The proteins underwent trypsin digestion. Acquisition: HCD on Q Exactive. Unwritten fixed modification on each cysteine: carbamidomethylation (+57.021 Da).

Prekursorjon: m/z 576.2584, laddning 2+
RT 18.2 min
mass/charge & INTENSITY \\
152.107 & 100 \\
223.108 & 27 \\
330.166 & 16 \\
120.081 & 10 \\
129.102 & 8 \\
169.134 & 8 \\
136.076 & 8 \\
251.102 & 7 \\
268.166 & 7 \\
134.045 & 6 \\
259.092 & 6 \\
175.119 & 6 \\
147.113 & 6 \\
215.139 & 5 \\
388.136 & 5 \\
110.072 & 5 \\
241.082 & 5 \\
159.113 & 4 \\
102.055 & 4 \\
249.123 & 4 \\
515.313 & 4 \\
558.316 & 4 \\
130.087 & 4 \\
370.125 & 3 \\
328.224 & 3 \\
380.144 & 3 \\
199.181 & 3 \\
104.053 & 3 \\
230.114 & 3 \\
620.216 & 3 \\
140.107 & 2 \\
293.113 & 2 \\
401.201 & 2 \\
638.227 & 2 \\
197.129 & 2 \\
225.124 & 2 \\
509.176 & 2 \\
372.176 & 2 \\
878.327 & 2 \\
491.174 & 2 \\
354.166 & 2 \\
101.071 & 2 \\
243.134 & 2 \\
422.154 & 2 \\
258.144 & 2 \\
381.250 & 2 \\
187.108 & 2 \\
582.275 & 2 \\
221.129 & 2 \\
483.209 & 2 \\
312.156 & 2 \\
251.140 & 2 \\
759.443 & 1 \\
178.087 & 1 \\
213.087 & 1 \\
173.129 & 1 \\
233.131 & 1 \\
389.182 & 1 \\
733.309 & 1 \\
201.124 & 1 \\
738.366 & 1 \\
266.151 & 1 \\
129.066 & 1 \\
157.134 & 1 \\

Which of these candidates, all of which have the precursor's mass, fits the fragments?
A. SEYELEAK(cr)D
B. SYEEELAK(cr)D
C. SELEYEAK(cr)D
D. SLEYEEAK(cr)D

B, namely SYEEELAK(cr)D.

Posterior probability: 0.90
Interpreted peaks:
102.06  E immonium
134.05  y1
136.08  Y immonium
223.11  a2
251.10  b2
312.16  y2-H2O
330.17  y2
354.17  EEL-H2O internal
370.13  EEE-H2O internal
372.18  EEL internal
380.14  b3
381.25  LAK(cr) internal
388.14  EEE internal
401.20  y3
422.15  YEE internal
491.17  b4-H2O
620.22  b5-H2O
638.23  b5
733.31  b6-H2O